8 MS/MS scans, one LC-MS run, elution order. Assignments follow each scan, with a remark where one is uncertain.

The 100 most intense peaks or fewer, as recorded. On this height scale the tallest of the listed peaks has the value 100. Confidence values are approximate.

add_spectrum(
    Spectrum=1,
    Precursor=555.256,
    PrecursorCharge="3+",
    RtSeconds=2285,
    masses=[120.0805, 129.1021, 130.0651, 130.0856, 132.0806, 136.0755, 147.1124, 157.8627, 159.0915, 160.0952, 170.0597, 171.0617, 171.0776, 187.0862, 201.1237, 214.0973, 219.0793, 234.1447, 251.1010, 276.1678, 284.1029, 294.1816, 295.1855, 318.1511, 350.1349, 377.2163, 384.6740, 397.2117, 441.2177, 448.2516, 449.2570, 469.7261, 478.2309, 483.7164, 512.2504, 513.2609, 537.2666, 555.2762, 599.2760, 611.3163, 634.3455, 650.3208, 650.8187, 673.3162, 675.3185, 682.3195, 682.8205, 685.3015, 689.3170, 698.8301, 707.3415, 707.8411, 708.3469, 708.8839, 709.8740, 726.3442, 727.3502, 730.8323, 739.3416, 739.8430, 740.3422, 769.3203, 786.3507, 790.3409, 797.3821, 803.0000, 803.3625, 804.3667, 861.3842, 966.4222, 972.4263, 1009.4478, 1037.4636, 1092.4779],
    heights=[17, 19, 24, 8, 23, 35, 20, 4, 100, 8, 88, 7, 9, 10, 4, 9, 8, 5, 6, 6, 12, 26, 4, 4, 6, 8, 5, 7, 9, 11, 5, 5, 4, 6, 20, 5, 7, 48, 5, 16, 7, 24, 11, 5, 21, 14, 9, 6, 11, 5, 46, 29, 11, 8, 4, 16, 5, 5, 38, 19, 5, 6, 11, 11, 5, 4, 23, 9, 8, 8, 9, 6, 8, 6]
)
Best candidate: WNGRTSTADYAM(ox)FK (very strong)
Calculated monoisotopic mass: 1662.7460 Da; Taxon: Homo sapiens; Measured neutral mass: 1662.746 Da
Peak assignments:
- 120.0805: immonium F
- 129.1021: y1-H2O
- 130.0856: y1-NH3
- 136.0755: immonium Y
- 147.1124: y1
- 159.0915: immonium W
- 160.0952: immonium W isotope
- 219.0793: int AM(ox)
- 284.1029: b2-NH3
- 294.1816: y2
- 295.1855: y2 isotope
- 350.1349: int ADY
- 377.2163: y3-CH4SO
- 441.2177: y3
- 512.2504: y4
- 611.3163: y5-CH4SO
- 650.3208: y12-CH4SO^2+
- 650.8187: y12-CH4SO^2+ isotope
- 673.3162: y12-H2O^2+
- 675.3185: y5
- 682.3195: y12^2+
- 682.8205: y12^2+ isotope
- 685.3015: b6-NH3
- 707.3415: y13-CH4SO^2+
- 707.8411: y13-CH4SO^2+ isotope
- 708.3469: y13-CH4SO^2+ 2nd isotope
- 726.3442: y6-CH4SO
- 727.3502: y6-CH4SO isotope
- 730.8323: y13-NH3^2+
- 739.3416: y13^2+
- 739.8430: y13^2+ isotope
- 740.3422: y13^2+ 2nd isotope
- 786.3507: b7-NH3
- 790.3409: y6
- 797.3821: y7-CH4SO
- 861.3842: y7
- 972.4263: b9-NH3

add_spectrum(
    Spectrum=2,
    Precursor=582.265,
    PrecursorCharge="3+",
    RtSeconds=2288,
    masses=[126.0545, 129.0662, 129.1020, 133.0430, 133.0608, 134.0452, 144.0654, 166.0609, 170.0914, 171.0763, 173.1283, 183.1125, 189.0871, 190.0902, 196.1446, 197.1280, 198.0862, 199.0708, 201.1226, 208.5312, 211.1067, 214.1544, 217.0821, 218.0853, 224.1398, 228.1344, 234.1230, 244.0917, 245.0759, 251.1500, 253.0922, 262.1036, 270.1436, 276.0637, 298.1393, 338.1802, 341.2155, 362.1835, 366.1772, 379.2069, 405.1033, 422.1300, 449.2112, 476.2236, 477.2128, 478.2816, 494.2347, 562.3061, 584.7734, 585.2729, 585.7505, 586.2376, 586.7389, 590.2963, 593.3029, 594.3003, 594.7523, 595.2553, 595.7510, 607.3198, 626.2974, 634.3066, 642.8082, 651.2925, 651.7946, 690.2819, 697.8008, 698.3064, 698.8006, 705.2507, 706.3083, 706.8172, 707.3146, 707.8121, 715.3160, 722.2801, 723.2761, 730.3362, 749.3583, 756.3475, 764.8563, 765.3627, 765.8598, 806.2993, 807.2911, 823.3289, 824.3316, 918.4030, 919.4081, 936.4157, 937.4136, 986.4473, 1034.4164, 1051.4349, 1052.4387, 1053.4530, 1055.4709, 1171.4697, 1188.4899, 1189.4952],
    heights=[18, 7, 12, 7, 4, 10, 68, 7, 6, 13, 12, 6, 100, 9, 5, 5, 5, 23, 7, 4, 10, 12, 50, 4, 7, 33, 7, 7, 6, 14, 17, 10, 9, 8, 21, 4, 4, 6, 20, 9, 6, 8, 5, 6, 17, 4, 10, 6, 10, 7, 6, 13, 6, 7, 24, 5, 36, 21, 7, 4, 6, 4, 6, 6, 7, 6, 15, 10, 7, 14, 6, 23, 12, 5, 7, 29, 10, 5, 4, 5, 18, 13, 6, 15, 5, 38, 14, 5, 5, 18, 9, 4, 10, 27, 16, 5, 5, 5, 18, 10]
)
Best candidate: DTVQIHDITGKDC(cam)QD (very strong)
Calculated monoisotopic mass: 1743.7734 Da; Taxon: Homo sapiens; Measured neutral mass: 1743.773 Da
Peak assignments:
- 133.0430: immonium C(cam)
- 134.0452: y1
- 173.1283: int TV-CO
- 183.1125: int TV-H2O
- 189.0871: a2
- 190.0902: a2 isotope
- 199.0708: b2-H2O
- 201.1226: int TV
- 217.0821: b2
- 218.0853: b2 isotope
- 228.1344: int VQ
- 244.0917: y2-H2O
- 245.0759: y2-NH3
- 251.1500: int IH
- 253.0922: int HD
- 262.1036: y2
- 276.0637: int DC(cam)
- 298.1393: b3-H2O
- 366.1772: int IHD
- 379.2069: int QIH
- 405.1033: y3-NH3
- 422.1300: y3
- 494.2347: int QIHD
- 585.7505: y10-H2O^2+
- 586.2376: y10-NH3^2+
- 586.7389: y10-NH3^2+ isotope
- 594.7523: y10^2+
- 595.2553: y10^2+ isotope
- 651.2925: y11^2+
- 651.7946: y11^2+ isotope
- 705.2507: y6-NH3
- 706.3083: y12-H2O^2+
- 706.8172: y12-NH3^2+
- 707.3146: y12-NH3^2+ isotope
- 707.8121: y12-NH3^2+ 2nd isotope
- 715.3160: y12^2+
- 722.2801: y6
- 756.3475: y13-NH3^2+
- 764.8563: y13^2+
- 765.3627: y13^2+ isotope
- 765.8598: y13^2+ 2nd isotope
- 806.2993: y7-NH3
- 823.3289: y7
- 824.3316: y7 isotope
- 918.4030: y8-H2O
- 919.4081: y8-H2O isotope
- 936.4157: y8
- 937.4136: y8 isotope
- 1034.4164: y9-NH3
- 1051.4349: y9
- 1052.4387: y9 isotope
- 1171.4697: y10-NH3
- 1188.4899: y10
- 1189.4952: y10 isotope

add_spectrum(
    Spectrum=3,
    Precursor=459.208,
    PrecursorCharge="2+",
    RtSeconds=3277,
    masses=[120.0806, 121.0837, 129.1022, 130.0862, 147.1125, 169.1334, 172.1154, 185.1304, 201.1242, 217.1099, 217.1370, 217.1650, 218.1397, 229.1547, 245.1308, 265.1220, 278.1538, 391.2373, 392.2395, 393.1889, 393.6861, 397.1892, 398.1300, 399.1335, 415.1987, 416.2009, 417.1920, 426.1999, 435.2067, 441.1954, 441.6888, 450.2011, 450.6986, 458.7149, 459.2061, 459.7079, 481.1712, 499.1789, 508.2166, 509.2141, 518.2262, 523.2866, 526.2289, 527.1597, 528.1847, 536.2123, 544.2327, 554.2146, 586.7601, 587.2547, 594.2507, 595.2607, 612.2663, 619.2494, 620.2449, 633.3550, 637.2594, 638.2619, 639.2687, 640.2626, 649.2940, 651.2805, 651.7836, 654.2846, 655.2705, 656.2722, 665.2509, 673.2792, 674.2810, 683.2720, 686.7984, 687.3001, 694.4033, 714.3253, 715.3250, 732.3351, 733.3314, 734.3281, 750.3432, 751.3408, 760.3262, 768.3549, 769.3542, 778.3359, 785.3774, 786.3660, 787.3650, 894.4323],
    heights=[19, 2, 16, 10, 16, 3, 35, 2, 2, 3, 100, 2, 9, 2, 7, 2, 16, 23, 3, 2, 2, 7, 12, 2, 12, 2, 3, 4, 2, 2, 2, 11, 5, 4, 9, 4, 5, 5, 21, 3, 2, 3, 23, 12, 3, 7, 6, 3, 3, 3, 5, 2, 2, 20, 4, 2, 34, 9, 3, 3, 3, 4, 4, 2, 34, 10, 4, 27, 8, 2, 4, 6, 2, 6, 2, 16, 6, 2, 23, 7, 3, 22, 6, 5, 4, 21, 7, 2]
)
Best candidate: MLEEIMK + an aluminium ion in place of three protons (+23.958 Da) (site open) (strong)
Taxon: Homo sapiens; Measured neutral mass: 916.401 Da
Peak assignments:
- 129.1022: y1-H2O
- 130.0862: y1-NH3
- 147.1125: y1
- 217.1370: a2
- 218.1397: a2 isotope
- 245.1308: b2
- 278.1538: y2
- 391.2373: y3
- 392.2395: y3 isotope
- 398.1300: int E(al)IM
- 399.1335: int E(al)IM isotope
- 450.2011: parent-H2O^2+
- 450.6986: parent-H2O^2+ isotope
- 459.2061: parent^2+
- 459.7079: parent^2+ isotope
- 509.2141: int LEE(al)I
- 526.2289: y4-H2O
- 544.2327: y4
- 612.2663: a5
- 640.2626: b5
- 655.2705: y5-H2O
- 656.2722: y5-H2O isotope
- 673.2792: y5
- 674.2810: y5 isotope
- 768.3549: y6-H2O
- 769.3542: y6-H2O isotope
- 786.3660: y6
- 787.3650: y6 isotope

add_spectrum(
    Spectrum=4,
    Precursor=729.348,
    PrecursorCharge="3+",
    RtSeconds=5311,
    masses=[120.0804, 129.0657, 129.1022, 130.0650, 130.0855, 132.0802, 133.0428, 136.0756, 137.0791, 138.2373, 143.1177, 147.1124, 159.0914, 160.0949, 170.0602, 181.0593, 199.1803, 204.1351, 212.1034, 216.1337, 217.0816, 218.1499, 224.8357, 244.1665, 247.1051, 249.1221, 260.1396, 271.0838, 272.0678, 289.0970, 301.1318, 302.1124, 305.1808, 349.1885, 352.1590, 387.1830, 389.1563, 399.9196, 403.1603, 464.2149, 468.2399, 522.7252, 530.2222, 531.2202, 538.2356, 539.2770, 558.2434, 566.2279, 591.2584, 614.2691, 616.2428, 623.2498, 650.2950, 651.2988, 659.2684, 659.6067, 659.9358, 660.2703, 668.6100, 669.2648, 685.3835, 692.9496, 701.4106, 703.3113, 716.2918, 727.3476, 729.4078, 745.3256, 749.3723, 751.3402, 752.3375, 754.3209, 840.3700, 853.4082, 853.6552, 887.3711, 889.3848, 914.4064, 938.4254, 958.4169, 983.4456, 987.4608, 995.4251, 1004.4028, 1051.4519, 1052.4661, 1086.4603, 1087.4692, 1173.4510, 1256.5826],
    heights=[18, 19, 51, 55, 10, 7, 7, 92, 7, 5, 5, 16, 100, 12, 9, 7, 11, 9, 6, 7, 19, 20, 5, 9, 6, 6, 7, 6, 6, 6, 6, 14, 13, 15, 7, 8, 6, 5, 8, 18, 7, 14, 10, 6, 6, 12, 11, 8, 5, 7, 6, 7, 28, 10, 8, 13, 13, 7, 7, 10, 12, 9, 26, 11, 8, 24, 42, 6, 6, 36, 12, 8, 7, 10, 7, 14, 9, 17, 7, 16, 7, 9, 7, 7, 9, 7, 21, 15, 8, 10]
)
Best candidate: TDVATGSLGQGLGAAC(cam)GMAYTGK (very strong)
Calculated monoisotopic mass: 2185.0144 Da; Taxon: Homo sapiens; Measured neutral mass: 2185.022 Da
Peak assignments:
- 129.1022: y1-H2O
- 130.0855: y1-NH3
- 133.0428: immonium C(cam)
- 136.0756: immonium Y
- 137.0791: immonium Y isotope
- 147.1124: y1
- 204.1351: y2
- 217.0816: b2
- 289.0970: int AC(cam)G
- 305.1808: y3
- 387.1830: b4
- 468.2399: y4
- 539.2770: y5
- 614.2691: b7-H2O
- 727.3476: y7
- 887.3711: y8
- 958.4169: y9
- 987.4608: b11
- 1086.4603: y11
- 1087.4692: y11 isotope
- 1256.5826: y13

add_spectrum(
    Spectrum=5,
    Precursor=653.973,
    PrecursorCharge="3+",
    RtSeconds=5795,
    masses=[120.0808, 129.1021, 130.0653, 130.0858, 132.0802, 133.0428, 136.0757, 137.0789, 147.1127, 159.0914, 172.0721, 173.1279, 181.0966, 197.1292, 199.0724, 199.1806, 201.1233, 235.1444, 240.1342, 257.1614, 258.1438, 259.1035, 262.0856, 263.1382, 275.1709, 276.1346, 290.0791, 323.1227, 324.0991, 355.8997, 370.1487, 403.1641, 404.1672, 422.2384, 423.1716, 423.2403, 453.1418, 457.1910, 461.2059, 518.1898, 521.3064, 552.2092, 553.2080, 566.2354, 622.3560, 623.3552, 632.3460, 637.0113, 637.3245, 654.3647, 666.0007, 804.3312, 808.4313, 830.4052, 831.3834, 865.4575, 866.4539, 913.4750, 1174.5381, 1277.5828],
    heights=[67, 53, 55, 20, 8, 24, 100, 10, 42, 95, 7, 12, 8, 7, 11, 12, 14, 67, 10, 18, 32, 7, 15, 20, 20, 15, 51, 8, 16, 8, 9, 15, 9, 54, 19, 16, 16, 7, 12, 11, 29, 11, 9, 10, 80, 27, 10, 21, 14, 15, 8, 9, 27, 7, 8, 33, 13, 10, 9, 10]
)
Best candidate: VYC(cam)EIDGSGNGWTVFQK (strong)
Calculated monoisotopic mass: 1958.8833 Da; Taxon: Homo sapiens; Measured neutral mass: 1958.897 Da
Peak assignments:
- 120.0808: immonium F
- 129.1021: y1-H2O
- 130.0858: y1-NH3
- 133.0428: immonium C(cam)
- 136.0757: immonium Y
- 137.0789: immonium Y isotope
- 147.1127: y1
- 159.0914: immonium W
- 172.0721: int GN
- 173.1279: int TV-CO
- 201.1233: int TV
- 235.1444: a2
- 257.1614: y2-H2O
- 258.1438: y2-NH3
- 259.1035: int SGN
- 262.0856: int C(cam)E-CO
- 263.1382: b2
- 275.1709: y2
- 276.1346: int FQ
- 290.0791: int C(cam)E
- 324.0991: int YC(cam)
- 403.1641: int C(cam)EI
- 404.1672: int C(cam)EI isotope
- 422.2384: y3
- 423.1716: b3
- 423.2403: y3 isotope
- 453.1418: int YC(cam)E
- 518.1898: int C(cam)EID
- 521.3064: y4
- 552.2092: b4
- 622.3560: y5
- 623.3552: y5 isotope
- 808.4313: y6
- 865.4575: y7
- 866.4539: y7 isotope
- 1277.5828: y12-H2O

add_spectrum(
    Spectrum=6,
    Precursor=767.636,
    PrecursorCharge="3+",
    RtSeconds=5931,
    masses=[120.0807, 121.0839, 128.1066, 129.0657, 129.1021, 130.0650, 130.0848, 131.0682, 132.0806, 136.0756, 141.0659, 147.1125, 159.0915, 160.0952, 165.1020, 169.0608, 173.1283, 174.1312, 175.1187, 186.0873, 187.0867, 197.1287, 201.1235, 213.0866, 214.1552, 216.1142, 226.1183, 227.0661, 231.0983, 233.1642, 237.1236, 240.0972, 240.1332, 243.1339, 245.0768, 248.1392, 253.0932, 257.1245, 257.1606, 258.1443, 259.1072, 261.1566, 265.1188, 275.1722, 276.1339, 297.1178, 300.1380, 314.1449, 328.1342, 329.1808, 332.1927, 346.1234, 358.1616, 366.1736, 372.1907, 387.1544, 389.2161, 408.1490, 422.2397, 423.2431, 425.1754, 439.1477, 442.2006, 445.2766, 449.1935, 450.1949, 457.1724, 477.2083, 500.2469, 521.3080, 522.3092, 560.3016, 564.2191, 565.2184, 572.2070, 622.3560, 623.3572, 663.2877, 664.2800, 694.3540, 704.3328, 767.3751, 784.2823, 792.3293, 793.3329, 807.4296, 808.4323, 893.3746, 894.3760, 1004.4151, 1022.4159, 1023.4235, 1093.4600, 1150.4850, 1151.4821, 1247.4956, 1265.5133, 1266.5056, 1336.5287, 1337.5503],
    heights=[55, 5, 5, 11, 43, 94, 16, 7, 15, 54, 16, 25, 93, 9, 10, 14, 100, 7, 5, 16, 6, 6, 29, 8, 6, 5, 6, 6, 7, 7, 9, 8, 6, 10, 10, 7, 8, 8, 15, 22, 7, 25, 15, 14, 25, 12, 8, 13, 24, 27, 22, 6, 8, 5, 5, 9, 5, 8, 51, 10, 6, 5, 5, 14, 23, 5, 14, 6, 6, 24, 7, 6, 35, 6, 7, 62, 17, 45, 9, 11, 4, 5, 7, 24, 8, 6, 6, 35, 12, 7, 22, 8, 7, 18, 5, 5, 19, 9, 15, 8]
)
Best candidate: C(pyrocam)ALEDETYADGAETEVDC(cam)NR (moderate)
Measured neutral mass: 2299.886 Da
Peak assignments:
- 136.0756: immonium Y
- 175.1187: y1
- 300.1380: a3
- 328.1342: b3
- 346.1234: int DET
- 358.1616: int LED
- 449.1935: y3
- 450.1949: y3 isotope
- 457.1724: b4
- 564.2191: y4
- 565.2184: y4 isotope
- 572.2070: b5
- 663.2877: y5
- 784.2823: b7-H2O
- 792.3293: y6
- 793.3329: y6 isotope
- 893.3746: y7
- 894.3760: y7 isotope
- 1004.4151: y8-H2O
- 1022.4159: y8
- 1023.4235: y8 isotope
- 1093.4600: y9
- 1150.4850: y10
- 1151.4821: y10 isotope
- 1247.4956: y11-H2O
- 1265.5133: y11
- 1266.5056: y11 isotope
- 1336.5287: y12

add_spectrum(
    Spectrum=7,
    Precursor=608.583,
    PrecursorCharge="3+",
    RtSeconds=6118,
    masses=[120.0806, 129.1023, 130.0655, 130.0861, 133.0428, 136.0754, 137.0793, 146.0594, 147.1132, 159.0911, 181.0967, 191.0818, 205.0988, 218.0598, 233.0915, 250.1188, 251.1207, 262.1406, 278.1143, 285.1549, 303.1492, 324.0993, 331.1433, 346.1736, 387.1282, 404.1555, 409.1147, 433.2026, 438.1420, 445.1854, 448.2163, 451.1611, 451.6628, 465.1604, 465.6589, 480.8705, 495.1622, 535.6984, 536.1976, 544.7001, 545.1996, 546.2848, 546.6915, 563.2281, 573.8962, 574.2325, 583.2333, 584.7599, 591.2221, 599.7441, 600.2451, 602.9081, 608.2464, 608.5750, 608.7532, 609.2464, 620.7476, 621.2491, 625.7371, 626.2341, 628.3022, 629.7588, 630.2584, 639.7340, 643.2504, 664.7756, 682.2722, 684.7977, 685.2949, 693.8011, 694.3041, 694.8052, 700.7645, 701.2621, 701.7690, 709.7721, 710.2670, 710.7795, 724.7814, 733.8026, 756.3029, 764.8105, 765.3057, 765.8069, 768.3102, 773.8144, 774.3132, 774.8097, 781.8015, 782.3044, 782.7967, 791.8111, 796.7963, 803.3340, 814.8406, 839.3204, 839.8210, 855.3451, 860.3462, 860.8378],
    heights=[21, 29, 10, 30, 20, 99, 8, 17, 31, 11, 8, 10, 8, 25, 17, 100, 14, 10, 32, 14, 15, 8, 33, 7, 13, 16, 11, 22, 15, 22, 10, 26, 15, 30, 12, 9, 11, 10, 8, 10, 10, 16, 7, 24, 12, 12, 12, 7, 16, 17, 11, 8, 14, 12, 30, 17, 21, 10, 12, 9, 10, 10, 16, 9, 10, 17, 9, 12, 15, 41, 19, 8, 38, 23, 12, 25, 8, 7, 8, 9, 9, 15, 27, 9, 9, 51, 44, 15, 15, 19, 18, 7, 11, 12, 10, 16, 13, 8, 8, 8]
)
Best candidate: NYC(cam)GLPGEYWLGNDK plus a calcium ion in place of two protons (+37.947 Da), site not determined (strong)
Taxon: Homo sapiens; Measured neutral mass: 1822.727 Da
Peak assignments:
- 129.1023: y1-H2O
- 130.0861: y1-NH3
- 133.0428: immonium C(cam)
- 136.0754: immonium Y
- 137.0793: immonium Y isotope
- 147.1132: y1
- 159.0911: immonium W
- 218.0598: int C(cam)G
- 250.1188: a2
- 251.1207: a2 isotope
- 262.1406: y2
- 278.1143: b2
- 285.1549: int LGN
- 324.0993: int YC(cam)
- 331.1433: int C(cam)GL
- 433.2026: y4
- 438.1420: b3
- 448.2163: y7^2+
- 495.1622: b4
- 546.2848: y5
- 591.2221: b5-NH3
- 599.7441: y10-H2O^2+
- 600.2451: y10-H2O^2+ isotope
- 602.9081: parent-NH3^3+
- 684.7977: y12-H2O^2+
- 685.2949: y12-NH3^2+
- 693.8011: y12^2+
- 694.3041: y12^2+ isotope
- 694.8052: y12^2+ 2nd isotope
- 764.8105: y13-H2O^2+
- 765.3057: y13-NH3^2+
- 765.8069: y13-NH3^2+ isotope
- 773.8144: y13^2+
- 774.3132: y13^2+ isotope
- 774.8097: y13^2+ 2nd isotope
- 855.3451: y14^2+

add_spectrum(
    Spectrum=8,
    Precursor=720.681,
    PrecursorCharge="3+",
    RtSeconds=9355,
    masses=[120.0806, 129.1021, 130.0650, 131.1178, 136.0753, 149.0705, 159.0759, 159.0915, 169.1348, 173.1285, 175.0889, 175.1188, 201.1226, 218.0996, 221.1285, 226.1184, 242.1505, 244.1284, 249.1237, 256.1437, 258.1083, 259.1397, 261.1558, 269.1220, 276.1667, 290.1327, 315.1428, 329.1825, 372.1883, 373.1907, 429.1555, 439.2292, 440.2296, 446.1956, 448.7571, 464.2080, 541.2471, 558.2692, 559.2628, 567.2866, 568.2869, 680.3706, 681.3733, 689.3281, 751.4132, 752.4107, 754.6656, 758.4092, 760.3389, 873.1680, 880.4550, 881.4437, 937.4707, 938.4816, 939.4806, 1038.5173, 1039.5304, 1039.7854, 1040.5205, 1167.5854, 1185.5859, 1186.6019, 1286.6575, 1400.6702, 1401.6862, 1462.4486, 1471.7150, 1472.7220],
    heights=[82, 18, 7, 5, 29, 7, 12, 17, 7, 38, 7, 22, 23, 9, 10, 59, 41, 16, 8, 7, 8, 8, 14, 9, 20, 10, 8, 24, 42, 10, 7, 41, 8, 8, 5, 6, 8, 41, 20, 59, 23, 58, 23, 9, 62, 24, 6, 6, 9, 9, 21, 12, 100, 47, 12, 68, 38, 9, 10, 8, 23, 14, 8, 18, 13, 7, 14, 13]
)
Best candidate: (carb)-SLQWMAGGTFTGEALQYTR (strong)
Calculated monoisotopic mass: 2159.0106 Da; Taxon: Homo sapiens; Measured neutral mass: 2159.021 Da
Peak assignments:
- 120.0806: immonium F
- 136.0753: immonium Y
- 159.0759: int GT
- 159.0915: immonium W
- 175.1188: y1
- 221.1285: int TF-CO
- 226.1184: b2-H2O
- 242.1505: int LQ
- 244.1284: b2
- 249.1237: int TF
- 258.1083: int GEA
- 259.1397: y2-NH3
- 276.1667: y2
- 315.1428: int QW
- 372.1883: b3
- 373.1907: b3 isotope
- 439.2292: y3
- 440.2296: y3 isotope
- 541.2471: b4-NH3
- 558.2692: b4
- 567.2866: y4
- 568.2869: y4 isotope
- 680.3706: y5
- 681.3733: y5 isotope
- 751.4132: y6
- 752.4107: y6 isotope
- 760.3389: b6
- 880.4550: y7
- 937.4707: y8
- 938.4816: y8 isotope
- 939.4806: y8 2nd isotope
- 1038.5173: y9
- 1167.5854: y10-H2O
- 1185.5859: y10
- 1400.6702: y13
- 1471.7150: y14
- 1472.7220: y14 isotope

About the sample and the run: Sample species: Homo sapiens. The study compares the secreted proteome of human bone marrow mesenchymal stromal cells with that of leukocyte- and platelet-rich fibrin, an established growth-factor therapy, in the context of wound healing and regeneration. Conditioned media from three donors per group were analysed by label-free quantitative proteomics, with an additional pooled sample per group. Sample details: material: L-PRF conditioned medium; extract: conditioned medium, 3 kDa ultrafiltration. Digestion protease: trypsin. The mass spectrometer used was LTQ Orbitrap Elite, with HCD as the fragmentation method.